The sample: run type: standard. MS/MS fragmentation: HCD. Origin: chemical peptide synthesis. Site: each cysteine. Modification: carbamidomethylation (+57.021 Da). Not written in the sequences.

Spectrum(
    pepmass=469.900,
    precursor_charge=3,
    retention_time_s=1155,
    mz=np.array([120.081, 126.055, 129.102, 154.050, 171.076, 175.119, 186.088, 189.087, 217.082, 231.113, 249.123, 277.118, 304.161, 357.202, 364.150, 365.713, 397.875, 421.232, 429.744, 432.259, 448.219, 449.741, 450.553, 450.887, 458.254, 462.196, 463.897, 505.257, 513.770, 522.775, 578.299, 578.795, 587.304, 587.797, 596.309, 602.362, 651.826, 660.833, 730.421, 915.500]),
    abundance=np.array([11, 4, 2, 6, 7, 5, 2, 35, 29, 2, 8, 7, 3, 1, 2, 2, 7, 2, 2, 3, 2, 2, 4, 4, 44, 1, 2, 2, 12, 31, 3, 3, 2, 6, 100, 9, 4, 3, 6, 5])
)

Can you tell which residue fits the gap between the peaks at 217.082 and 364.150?
A difference of 147.068 is observed; it matches phenylalanine (F), residue mass 147.068.

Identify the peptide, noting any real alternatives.
SEFEGQQGLKER
Confidence: very high

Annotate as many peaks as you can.
y1 = 175.119; y2 = 304.161; y3 = 432.259; y5 = 602.362; y6 = 730.421; y6^2 = 365.713; y7^2 = 429.744; y8 = 915.500; y8^2 = 458.254; y9^2 = 522.775; y10^2 = 596.309; y10^3 = 397.875; y11^2 = 660.833; b2 = 217.082; b3 = 364.150; y6-17^2 = 357.202; y7-17^2 = 421.232; y8-17^2 = 449.741; y9-18^2 = 513.770; y10-18^2 = 587.304; y10-17^2 = 587.797; y11-18^2 = 651.826; a2 = 189.087; prec-18^3 = 463.897; internal GQ = 186.088; internal EF-28 = 249.123; internal EF = 277.118; internal FEGQ = 462.196; imm(F) = 120.081